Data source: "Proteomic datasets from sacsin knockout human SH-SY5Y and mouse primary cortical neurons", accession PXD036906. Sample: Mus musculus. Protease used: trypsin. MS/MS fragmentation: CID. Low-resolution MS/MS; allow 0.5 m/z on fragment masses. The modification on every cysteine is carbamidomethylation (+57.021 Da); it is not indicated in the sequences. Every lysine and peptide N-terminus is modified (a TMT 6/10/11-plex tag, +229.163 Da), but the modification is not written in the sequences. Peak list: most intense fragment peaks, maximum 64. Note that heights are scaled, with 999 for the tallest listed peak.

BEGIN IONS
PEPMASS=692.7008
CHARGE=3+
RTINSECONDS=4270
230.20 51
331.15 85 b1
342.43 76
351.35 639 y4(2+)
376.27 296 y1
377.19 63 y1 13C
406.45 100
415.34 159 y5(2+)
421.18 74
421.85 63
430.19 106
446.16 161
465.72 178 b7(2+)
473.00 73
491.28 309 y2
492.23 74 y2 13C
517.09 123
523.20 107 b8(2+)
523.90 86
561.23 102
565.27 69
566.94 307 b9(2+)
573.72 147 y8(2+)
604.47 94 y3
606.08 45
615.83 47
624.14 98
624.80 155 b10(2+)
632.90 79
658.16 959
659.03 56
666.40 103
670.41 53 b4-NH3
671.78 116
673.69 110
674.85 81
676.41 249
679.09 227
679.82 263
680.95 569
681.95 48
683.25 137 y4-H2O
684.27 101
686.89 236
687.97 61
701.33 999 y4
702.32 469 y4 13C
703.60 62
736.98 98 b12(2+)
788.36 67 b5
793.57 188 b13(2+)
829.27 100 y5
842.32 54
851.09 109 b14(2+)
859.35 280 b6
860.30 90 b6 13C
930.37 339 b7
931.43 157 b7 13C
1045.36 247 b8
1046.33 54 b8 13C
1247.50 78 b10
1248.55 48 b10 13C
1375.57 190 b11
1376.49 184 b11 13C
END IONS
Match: TELNTAADSDQPLDK - 0.99
Mods: only the fixed ones
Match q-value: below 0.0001
Protein's organism: Mus musculus
Order not fixed by the main ion series: E2-T5